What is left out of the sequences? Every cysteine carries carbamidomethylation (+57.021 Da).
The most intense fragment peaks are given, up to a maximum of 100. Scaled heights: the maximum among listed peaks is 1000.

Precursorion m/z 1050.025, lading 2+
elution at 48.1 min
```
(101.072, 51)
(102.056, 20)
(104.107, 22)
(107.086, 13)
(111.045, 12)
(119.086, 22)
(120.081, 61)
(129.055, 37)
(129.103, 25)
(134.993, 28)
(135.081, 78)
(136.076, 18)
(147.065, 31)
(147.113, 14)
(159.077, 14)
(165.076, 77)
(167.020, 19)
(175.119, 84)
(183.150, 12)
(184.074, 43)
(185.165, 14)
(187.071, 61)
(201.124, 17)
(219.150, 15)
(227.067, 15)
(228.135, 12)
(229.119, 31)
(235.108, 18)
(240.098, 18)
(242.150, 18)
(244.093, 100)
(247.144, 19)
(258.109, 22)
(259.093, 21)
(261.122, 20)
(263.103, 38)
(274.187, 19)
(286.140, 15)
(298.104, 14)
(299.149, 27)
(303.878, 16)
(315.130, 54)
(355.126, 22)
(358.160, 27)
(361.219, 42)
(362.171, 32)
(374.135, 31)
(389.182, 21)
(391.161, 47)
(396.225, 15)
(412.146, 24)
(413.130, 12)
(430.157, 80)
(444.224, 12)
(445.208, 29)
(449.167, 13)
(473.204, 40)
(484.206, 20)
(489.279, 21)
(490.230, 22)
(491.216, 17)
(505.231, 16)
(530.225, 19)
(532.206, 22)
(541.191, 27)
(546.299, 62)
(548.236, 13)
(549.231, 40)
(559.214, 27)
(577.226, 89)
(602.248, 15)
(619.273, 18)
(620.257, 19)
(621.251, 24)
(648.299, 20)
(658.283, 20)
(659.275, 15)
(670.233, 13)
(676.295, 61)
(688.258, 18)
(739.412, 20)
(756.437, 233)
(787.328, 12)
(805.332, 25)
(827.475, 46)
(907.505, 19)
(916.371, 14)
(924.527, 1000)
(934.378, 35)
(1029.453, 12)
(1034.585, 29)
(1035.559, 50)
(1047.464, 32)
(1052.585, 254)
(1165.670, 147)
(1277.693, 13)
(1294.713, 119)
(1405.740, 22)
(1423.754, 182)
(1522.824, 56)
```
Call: GEQDFVEELQPAPLGQSVR 99%
Modifications: none
Monoisotopic mass: 2098.0331 Da
Matched intensity: 79%
Bonds covered: 16 of 18
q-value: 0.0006
Observed mass: 2098.035 Da
Fragment assignments:
  924.527 y9
  1052.585 y10
  756.437 y7
  1423.754 y13
  1165.670 y11
  1294.713 y12
  244.093 internal-QD
  577.226 b5
  175.119 y1
  430.157 b4
  546.299 y5
  120.081 Imm-F
  676.295 b6
  187.071 b2
  1522.824 y14
  315.130 b3
  101.072 Imm-Q
  1035.559 y10-NH3
  391.161 internal-QDF
  827.475 y8
  361.219 y3
  549.231 a5
  263.103 internal-DF
  934.378 b8
  1047.464 b9
  362.171 internal-DFV
  229.119 internal-VE
  358.160 internal-VEE
  559.214 b5-H2O
  805.332 b7
  412.146 b4-H2O
  490.230 internal-QDFV
  1405.740 y13-H2O
  258.109 internal-EQ
  489.279 y4
  259.093 internal-EE
  648.299 a6
  739.412 y7-NH3
  102.056 Imm-E
  658.283 b6-H2O
  274.187 y2
  907.505 y9-NH3
  247.144 internal-FV
  242.150 internal-LQ
  240.098 internal-EQ-H2O
  235.108 internal-DF-CO
  491.216 internal-DFVE
  201.124 internal-VE-CO
  505.231 internal-FVEE
  396.225 internal-PLGQ
  219.150 internal-FV-CO
  916.371 b8-H2O
  159.077 a2
  298.104 b3-NH3
  1277.693 y12-NH3
  1029.453 b9-H2O
  413.130 b4-NH3
  787.328 b7-H2O

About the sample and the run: The sample analysed here came from Macrostomum lignano. Recorded for this sample: strain: DV1. Enzymatic digestion was performed using trypsin. Instrument: Q Exactive (fragmentation by HCD).